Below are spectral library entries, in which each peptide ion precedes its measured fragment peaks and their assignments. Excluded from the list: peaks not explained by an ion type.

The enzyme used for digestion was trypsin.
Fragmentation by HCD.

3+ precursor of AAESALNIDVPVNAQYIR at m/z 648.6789
101.071	2	imm. Q
102.055	6	imm. E
115.087	21	a2
136.076	2	imm. Y
143.081	19	b2
158.093	3	y1-NH3
169.134	38	internal VP-CO
175.119	15	y1
197.129	15	internal VP
200.139	7	internal LN-CO
201.087	4	internal AE
228.134	14	internal LN
229.118	6	internal ID
270.108	4	internal AES-H2O
272.124	6	b3
288.119	4	internal AES
288.203	3	y2
299.171	3	internal ALN
311.171	10	internal PVN
314.149	3	internal NAQ
341.146	5	b4-H2O
343.161	9	internal NID
359.156	4	b4
382.208	4	internal PVNA
386.204	3	internal SALN
402.198	2	a5
412.183	8	b5-H2O
430.193	11	b5
451.266	9	y3
456.245	5	internal LNID
472.251	5	y8-NH3^2+
480.766	21	y8^2+
510.263	4	internal PVNAQ
525.267	4	b6-H2O
543.278	9	b6
562.299	3	y4-NH3
579.325	13	y4
639.311	3	b7-H2O
640.294	7	b7-NH3
650.362	19	y5
657.320	11	b7
673.332	2	internal PVNAQY
747.377	6	y6-NH3
753.380	3	b8-NH3
764.404	73	y6
770.405	7	b8
863.474	24	y7
868.408	2	b9-NH3
885.431	8	b9
943.501	8	y8-NH3
960.525	100	y8
984.500	3	b10
1059.595	7	y9
1174.622	10	y10
Certainty: near certain

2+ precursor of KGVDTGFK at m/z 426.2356
120.081	30	imm. F
129.102	100	y1-H2O
130.086	37	y1-NH3
147.113	36	y1
294.181	11	y2
351.203	6	y3
417.722	13	precursor-NH3^2+
452.251	18	y4
567.278	10	y5
666.346	6	y6
723.369	49	y7
Certainty: near certain

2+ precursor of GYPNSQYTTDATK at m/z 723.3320
129.102	12	y1-H2O
130.086	9	y1-NH3
136.076	40	imm. Y
147.113	19	y1
184.108	18	internal PN-CO
193.097	78	a2
212.103	68	internal PN
216.098	4	internal SQ
221.093	8	b2
248.161	18	y2
281.124	5	internal PNS-H2O
299.136	28	internal PNS
319.198	20	y3
330.142	3	internal NSQ
379.162	4	internal SQY
389.168	3	internal TTDA
427.195	13	internal PNSQ
434.225	11	y4
481.193	3	internal YTTD
535.273	21	y5
555.761	3	y10-H2O^2+
590.257	6	internal PNSQY
604.284	29	y11-H2O^2+
604.776	27	y11-NH3^2+
613.289	100	y11^2+
636.320	41	y6
781.372	3	y7-H2O
799.384	68	y7
909.432	7	y8-H2O
910.416	14	y8-NH3
927.447	19	y8
996.469	11	y9-H2O
997.447	3	y9-NH3
1014.475	73	y9
1110.502	6	y10-H2O
1111.489	18	y10-NH3
1128.516	64	y10
1207.553	3	y11-H2O
1208.547	5	y11-NH3
1225.571	42	y11
Certainty: near certain

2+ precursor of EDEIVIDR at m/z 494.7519
102.055	32	a1
112.087	2	imm. R-NH3
157.109	1	y1-H2O
158.093	3	y1-NH3
175.119	47	y1
185.165	8	internal IV-CO
213.160	4	internal IV
215.140	4	internal EI-CO
217.082	11	a2
227.067	27	b2-H2O
229.119	2	internal ID
243.134	4	internal EI
245.077	20	b2
273.119	9	y2-NH3
290.146	15	y2
342.204	1	internal EIV
346.125	1	a3
356.109	15	b3-H2O
374.120	10	b3
386.204	5	y3-NH3
403.230	54	y3
469.194	5	b4-H2O
485.272	2	y4-NH3
502.299	100	y4
615.383	32	y5
726.416	8	y6-H2O
744.425	22	y6
859.455	9	y7
Certainty: near certain

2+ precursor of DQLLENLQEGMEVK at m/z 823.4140
101.071	14	imm. Q
102.055	10	imm. E
129.102	59	y1-H2O
130.086	31	y1-NH3
147.113	37	y1
216.098	10	a2
226.083	9	b2-H2O
227.067	10	b2-NH3
244.093	100	b2
246.182	8	y2
357.178	41	b3
563.286	14	y5
692.328	13	y6
803.363	8	y7-NH3
820.390	12	y7
933.471	9	y8
1047.516	22	y9
1176.557	31	y10
1289.640	22	y11
1402.732	9	y12
Certainty: near certain

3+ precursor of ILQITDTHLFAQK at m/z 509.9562
101.071	38	imm. Q
110.071	21	imm. H
120.081	5	imm. F
129.102	37	y1-H2O
130.086	20	y1-NH3
147.113	29	y1
199.181	100	a2
214.155	45	internal LQ-CO
217.082	8	internal TD
227.176	21	b2
239.114	8	internal TH
242.150	40	internal LQ
251.150	5	internal HL
257.161	9	y2-H2O
258.145	18	y2-NH3
275.172	8	y2
346.209	16	y3
352.198	6	internal THL
355.234	9	b3
372.214	8	y6^2+
422.738	16	y7^2+
455.189	8	internal TDTH
467.226	5	internal DTHL
480.251	7	y8^2+
493.277	31	y4
530.775	26	y9^2+
587.317	13	y10^2+
606.361	25	y5
642.341	17	y11-H2O^2+
642.834	25	y11-NH3^2+
743.420	16	y6
844.468	18	y7
959.495	18	y8
1060.543	43	y9
1173.627	14	y10
Certainty: near certain